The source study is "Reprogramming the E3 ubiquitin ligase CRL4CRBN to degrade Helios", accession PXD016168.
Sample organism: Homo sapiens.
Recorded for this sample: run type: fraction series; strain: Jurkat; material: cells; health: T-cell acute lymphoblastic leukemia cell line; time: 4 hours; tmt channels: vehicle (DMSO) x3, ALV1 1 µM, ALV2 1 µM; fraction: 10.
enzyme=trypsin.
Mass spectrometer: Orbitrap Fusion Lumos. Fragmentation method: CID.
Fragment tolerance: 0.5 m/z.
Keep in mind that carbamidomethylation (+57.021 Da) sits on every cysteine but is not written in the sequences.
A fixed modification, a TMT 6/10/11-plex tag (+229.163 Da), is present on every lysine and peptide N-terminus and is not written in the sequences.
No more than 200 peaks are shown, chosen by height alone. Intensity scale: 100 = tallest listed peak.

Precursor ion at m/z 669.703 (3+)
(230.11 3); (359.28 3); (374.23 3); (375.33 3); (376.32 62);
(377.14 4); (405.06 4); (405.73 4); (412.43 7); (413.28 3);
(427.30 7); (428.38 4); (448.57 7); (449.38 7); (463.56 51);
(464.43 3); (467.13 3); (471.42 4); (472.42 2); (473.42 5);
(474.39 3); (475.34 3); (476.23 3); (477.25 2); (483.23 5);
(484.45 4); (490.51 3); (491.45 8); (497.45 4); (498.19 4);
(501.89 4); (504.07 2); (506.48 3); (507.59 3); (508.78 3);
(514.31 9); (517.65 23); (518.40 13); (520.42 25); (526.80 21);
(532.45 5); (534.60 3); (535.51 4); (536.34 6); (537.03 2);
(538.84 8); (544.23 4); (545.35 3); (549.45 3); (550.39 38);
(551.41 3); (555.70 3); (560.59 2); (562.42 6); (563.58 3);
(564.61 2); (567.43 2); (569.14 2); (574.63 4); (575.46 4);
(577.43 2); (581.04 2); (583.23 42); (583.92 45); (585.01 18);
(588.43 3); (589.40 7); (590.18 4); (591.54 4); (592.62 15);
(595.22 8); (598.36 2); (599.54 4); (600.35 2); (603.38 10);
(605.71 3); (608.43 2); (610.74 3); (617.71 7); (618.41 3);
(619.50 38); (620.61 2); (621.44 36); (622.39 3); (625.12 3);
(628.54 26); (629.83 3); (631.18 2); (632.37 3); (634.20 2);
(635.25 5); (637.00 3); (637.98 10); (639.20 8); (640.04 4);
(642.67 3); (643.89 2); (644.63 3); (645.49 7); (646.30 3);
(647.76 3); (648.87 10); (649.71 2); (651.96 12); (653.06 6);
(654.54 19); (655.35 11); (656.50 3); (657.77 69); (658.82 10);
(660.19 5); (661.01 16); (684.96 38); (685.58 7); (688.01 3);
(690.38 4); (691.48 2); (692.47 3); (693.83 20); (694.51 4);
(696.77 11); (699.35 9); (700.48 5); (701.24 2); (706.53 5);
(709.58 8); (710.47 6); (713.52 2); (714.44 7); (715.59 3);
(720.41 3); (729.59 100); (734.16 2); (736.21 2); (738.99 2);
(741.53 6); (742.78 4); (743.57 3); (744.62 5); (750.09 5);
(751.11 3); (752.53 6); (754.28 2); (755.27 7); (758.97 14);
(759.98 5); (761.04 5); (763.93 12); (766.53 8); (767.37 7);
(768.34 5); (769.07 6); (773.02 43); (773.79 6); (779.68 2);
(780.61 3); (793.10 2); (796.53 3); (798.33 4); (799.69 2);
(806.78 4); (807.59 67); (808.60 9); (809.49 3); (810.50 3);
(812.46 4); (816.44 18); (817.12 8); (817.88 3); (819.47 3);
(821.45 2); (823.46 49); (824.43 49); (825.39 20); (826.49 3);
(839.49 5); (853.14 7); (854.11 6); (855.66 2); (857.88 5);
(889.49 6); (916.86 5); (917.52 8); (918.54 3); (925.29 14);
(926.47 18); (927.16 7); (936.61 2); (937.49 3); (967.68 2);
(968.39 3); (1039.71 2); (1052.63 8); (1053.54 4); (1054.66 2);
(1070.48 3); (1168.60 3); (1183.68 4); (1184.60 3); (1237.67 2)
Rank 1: AQQALNALESMASSK
ID confidence: 90%
Other possibilities: -
PTMs: only the fixed ones
Calculated monoisotopic mass: 2006.0872 Da
Intensity explained: 36%
Cleavages seen: 9 of 14
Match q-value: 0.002
Source protein: Ectopic P granules protein 5 homolog (EPG5, Q9HCE0)
Species: Homo sapiens
Precursor neutral mass: 2006.087 Da
Order not shown by the fragments: A1-L5, N6-A7
Fragment annotation: 376.32: y1, 377.14: y1 13C, 463.56: y2 or b7^2+, 520.42: b8^2+, 550.39: y3, 551.41: y3 13C, 603.38: y4-H2O, 619.50: b10-H2O^2+, 621.44: y4, 622.39: y4 13C, 628.54: b10^2+ or b4, 684.96: b11-H2O^2+, 693.83: b11^2+, 729.59: b12^2+, 741.53: b5, 752.53: y5, 763.93: b13-H2O^2+, 773.02: b13^2+, 807.59: b14-H2O^2+, 816.44: b14^2+, 839.49: y6, 926.47: b7, 1039.71: b8